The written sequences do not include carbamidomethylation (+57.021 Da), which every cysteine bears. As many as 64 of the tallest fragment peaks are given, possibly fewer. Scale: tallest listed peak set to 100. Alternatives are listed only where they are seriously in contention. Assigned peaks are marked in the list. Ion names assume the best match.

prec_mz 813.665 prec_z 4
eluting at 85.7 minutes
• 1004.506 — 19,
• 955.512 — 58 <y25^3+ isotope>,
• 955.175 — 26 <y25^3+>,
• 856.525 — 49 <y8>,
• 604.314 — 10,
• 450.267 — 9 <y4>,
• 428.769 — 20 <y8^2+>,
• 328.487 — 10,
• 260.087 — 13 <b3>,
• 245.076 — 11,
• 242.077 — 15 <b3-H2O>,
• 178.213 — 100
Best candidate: GSDEPPVFLEIHYK(gg)GSPNANEPPLVFVGK 60%
Precursor neutral mass: 3250.631 Da

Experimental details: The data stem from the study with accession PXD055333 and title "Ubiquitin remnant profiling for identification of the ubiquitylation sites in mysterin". The sample under study is from Homo sapiens. Conditions of this sample: strain: HEK293T; material: cells; genotype: mysterin RING finger mutant (H4014N) overexpression; extract: K-ε-GG ubiquitin remnant peptide enrichment. Enzyme used for proteolysis: trypsin. Mass spectrometer: Orbitrap Fusion Lumos. Fragmentation method: HCD.